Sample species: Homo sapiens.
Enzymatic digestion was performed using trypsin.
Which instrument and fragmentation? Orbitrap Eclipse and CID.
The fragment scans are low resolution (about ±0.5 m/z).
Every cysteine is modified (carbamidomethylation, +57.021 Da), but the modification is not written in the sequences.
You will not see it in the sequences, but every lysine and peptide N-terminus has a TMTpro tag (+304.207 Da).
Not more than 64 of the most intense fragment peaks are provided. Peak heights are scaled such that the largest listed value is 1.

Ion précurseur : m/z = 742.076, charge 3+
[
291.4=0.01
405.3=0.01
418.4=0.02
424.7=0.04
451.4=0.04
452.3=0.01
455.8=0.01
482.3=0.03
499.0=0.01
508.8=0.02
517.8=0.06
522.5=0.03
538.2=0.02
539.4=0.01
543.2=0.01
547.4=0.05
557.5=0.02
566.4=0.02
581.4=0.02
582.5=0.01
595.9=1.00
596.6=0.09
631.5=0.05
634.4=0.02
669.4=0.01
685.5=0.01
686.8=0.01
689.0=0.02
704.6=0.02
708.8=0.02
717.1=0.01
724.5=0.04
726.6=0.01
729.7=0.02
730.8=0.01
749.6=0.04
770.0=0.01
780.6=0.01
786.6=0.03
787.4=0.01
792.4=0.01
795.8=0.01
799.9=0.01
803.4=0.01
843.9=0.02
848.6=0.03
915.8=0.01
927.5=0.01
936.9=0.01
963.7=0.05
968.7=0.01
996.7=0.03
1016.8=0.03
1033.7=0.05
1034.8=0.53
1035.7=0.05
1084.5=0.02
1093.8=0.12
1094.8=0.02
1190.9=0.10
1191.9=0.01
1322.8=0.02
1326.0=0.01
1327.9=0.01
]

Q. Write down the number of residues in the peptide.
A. 19 amino acid residues.

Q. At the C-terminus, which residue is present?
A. Arginine, i.e. R.

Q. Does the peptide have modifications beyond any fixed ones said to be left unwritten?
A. No modification to report.

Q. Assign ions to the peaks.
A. 786.6 y8, 996.7 y10 +PL, 1093.8 y11 +P, 547.4 y11++, 1190.9 y12 +P, 595.9 y12++, 631.5 y13++ +A, 689.0 y14++ +D, 749.6 b4, 848.6 b5 +V, 963.7 b6 +D, 1034.8 b7 +A, 787.4 y8 M+1, 1035.7 b7 M+1, 1094.8 y11 M+1, 1191.9 y12 M+1

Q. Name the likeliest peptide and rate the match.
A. LSEDVDAPPPLGGAELALR
Estimated probability: 99%

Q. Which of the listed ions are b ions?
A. b4, b5, b6 and b7.

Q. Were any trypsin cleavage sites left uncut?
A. Missed sites: 0.